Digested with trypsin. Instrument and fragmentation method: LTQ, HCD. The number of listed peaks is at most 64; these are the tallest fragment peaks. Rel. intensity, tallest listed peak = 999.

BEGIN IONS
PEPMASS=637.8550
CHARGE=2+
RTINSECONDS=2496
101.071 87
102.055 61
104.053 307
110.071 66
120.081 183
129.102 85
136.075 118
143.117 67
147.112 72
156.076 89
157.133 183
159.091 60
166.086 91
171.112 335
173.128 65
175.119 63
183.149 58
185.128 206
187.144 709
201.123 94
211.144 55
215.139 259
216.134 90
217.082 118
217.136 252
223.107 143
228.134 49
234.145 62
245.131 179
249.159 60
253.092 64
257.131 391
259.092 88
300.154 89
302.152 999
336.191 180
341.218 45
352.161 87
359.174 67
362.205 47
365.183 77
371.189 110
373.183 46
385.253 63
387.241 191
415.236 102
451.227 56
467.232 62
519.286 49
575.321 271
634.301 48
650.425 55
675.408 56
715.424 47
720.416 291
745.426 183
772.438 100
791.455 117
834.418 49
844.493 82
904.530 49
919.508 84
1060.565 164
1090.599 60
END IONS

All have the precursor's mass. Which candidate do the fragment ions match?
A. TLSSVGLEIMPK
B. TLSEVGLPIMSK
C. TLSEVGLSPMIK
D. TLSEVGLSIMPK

Choice B, TLSEVGLPIMSK. Matching b and y ions: 3 for A, 8 for B, 6 for C and 6 for D.

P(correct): 99%
Ion assignments:
- immonium E, 102.055
- immonium M, 104.053
- y1-H2O, 129.102
- y1, 147.112
- a2, 187.144
- b2, 215.139
- y2-H2O, 216.134
- y2, 234.145
- y6-NH3²⁺, 336.191
- y3, 365.183
- y5, 575.321
- y7, 745.426
- y8, 844.493
- y10, 1060.565